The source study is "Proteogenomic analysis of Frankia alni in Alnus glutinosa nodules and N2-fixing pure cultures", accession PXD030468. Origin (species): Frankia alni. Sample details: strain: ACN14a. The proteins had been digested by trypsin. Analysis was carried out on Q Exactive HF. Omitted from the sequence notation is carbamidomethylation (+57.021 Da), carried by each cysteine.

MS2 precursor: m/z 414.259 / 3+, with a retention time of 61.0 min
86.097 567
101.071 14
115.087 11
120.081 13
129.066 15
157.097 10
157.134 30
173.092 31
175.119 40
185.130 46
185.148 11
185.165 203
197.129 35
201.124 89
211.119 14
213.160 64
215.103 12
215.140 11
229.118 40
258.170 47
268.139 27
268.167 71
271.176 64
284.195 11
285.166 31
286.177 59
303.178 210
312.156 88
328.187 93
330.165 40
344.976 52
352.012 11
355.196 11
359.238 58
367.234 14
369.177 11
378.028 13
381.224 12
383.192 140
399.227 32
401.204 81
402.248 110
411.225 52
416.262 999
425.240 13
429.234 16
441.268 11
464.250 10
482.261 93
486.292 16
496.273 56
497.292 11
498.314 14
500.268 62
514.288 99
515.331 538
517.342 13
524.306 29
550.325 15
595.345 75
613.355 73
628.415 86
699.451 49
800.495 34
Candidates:
  LVDLTALVGARL: firm, 99%
PTMs: none; Cleavages seen: 8 of 11; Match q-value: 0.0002; Protein match: Glyceraldehyde-3-phosphate dehydrogenase A (gapA, Q0RH05)
Interpreted peaks: imm(L/I) = 86.10; int. GA-CO = 101.07; int. GA = 129.07; int. VG = 157.10; int. AL-CO = 157.13; int. TA = 173.09; int. AL = 185.13; a2 = 185.17; int. LT-H2O = 197.13; int. DL-CO = 201.12; b2 = 213.16; int. VD = 215.10; int. LT = 215.14; int. DL = 229.12; y5^2 = 258.17; int. LTA-H2O = 268.17; y2-NH3 = 271.18; int. ALV = 284.20; int. GAR = 285.17; int. LTA = 286.18; int. DLT-H2O = 312.16; b3 = 328.19; int. DLT = 330.17; y3 = 359.24; int. DLTA = 401.20; y4 = 416.26; int. VDLT = 429.23; b4 = 441.27; y5 = 515.33; b5-H2O = 524.31; b6-H2O = 595.35; b6 = 613.36; y6 = 628.42; y7 = 699.45; y8 = 800.50